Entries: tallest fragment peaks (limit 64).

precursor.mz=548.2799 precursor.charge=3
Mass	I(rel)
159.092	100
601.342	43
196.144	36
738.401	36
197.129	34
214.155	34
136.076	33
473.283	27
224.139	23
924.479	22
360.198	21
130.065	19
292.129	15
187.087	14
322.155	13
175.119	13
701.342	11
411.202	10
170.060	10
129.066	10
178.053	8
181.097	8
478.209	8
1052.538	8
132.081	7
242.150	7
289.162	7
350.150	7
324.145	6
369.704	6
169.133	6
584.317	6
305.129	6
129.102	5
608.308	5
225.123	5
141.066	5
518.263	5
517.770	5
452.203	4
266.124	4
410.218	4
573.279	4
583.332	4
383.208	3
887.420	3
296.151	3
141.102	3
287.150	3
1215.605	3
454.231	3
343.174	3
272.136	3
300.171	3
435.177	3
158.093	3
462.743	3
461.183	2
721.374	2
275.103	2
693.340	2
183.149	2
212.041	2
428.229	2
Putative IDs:
  QLWYQWHQIANR - 99%
Chemical formula: C77H107N23O18; Precursor mass error: +0.9 ppm; Share of listed intensity explained: 72%; Backbone bonds with an ion: 10 of 11; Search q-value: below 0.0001; Source protein: Uncharacterized protein (LtaPh_3313100, A0A640KRX4); Residues: 58-69; Species: Leishmania tarentolae; Measured neutral mass: 1641.818 Da; Order not fixed by the main ion series: Q1-L2
What each peak is: 159.092 = immonium W, 601.342 = y5, 738.401 = y6, 214.155 = a2, 136.076 = immonium Y, 473.283 = y4, 224.139 = b2-H2O, 924.479 = y7, 360.198 = y3, 292.129 = int. YQ, 322.155 = int. WY-CO, 175.119 = y1, 701.342 = y10++, 411.202 = b3-NH3, 478.209 = int. WYQ, 1052.538 = y8, 242.150 = b2, 289.162 = y2, 350.150 = int. WY, 324.145 = int. WH, 369.704 = y6++, 584.317 = y5-NH3, 608.308 = y9++, 225.123 = b2-NH3, 518.263 = y8-NH3++, 452.203 = int. QWH, 266.124 = int. HQ, 410.218 = b3-H2O, 573.279 = b4-H2O, 887.420 = b6-H2O, 296.151 = int. WH-CO, 1215.605 = y9, 454.231 = y7-NH3++, 343.174 = y3-NH3, 272.136 = y2-NH3, 300.171 = int. LW, 158.093 = y1-NH3, 462.743 = y7++, 721.374 = y6-NH3, 428.229 = b3

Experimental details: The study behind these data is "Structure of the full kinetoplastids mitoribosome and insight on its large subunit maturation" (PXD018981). Species listed for the study: Leishmania tarentolae and Trypanosoma cruzi cruzi. enzyme=trypsin. Instrument used: Q Exactive. Fragmentation used: HCD.